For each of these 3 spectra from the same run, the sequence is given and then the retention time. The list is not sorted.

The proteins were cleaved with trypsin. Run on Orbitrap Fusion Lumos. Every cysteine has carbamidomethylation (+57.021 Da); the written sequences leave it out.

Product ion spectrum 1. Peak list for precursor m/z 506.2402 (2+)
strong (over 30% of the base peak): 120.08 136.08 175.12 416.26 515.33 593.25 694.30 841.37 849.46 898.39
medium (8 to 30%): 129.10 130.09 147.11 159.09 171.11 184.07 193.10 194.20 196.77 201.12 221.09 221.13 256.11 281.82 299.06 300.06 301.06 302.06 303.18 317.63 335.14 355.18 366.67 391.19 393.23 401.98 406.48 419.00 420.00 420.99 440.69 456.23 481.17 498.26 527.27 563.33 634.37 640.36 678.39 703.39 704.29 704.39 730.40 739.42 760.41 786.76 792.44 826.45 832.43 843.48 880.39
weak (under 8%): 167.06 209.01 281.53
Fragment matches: 175.12 is y1; 391.19 is y3; 593.25 is y5; 694.30 is y6; 841.37 is y7; 898.39 is y8; 171.11 is b2; 880.39 is y8-18; 440.69 is y8-18^2; 120.08 is imm(F)
Ranked matches:
- LGFTSDTDR (firm)
Probably co-isolated: YGNYVIQR/2 at m/z 506.76, with 221.09 is b2; 303.18 is y2; 335.14 is b3; 416.26 is y3; 515.33 is y4; 678.39 is y5; 792.44 is y6; 849.46 is y7
Elution time: 39.1 minutes

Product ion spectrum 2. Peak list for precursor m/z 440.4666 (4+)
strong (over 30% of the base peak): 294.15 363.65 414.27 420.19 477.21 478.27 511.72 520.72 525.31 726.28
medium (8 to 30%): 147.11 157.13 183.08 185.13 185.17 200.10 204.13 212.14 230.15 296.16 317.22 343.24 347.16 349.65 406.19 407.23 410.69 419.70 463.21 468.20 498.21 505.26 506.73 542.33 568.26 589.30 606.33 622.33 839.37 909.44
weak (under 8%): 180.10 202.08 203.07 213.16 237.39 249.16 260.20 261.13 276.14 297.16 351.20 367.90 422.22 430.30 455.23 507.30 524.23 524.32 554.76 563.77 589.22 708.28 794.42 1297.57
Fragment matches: 147.11 is y1; 294.15 is y2; 407.23 is y3; 478.27 is y4; 606.33 is y5; 203.07 is b2; 589.22 is b5; 726.28 is b6; 363.65 is b6^2; 839.37 is b7; 420.19 is b7^2; 477.21 is b8^2; 520.72 is b9^2; 230.15 is y2-64; 276.14 is y2-18; 343.24 is y3-64; 414.27 is y4-64; 542.33 is y5-64; 589.30 is y5-17; 708.28 is b6-18; 468.20 is b8-18^2; 511.72 is b9-18^2; 568.26 is b10-18^2; 157.13 is int AL-28; 185.13 is int AL; 200.10 is int QA; 202.08 is int NS; 261.13 is int LM[Oxidation]; 524.23 is int DRDH
Ranked matches:
- SDDRDHLNSLQALM[Oxidation]K (firm)
Elution time: 41.6 minutes

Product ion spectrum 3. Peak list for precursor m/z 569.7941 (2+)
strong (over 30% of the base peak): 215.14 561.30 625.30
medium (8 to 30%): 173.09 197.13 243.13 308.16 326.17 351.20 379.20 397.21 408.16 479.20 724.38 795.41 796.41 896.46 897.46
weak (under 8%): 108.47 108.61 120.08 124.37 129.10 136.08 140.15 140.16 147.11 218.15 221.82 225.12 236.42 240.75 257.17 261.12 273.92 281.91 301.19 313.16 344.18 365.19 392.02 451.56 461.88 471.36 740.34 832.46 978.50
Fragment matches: 147.11 is y1; 218.15 is y2; 365.19 is y3; 625.30 is y5; 313.16 is y5^2; 724.38 is y6; 795.41 is y7; 896.46 is y8; 243.13 is b2; 344.18 is b3; 129.10 is y1-18; 301.19 is y3-64; 561.30 is y5-64; 832.46 is y8-64; 225.12 is b2-18; 326.17 is b3-18; 397.21 is b4-18; 215.14 is a2; 173.09 is int TA; 197.13 is int VP; 261.12 is int PY; 408.16 is int PYM[Oxidation]; 479.20 is int PYM[Oxidation]A; 136.08 is imm(Y); 796.41 is y7 isotope
Ranked matches:
- ELTAVPYM[Oxidation]AK (firm)
Elution time: 44.1 minutes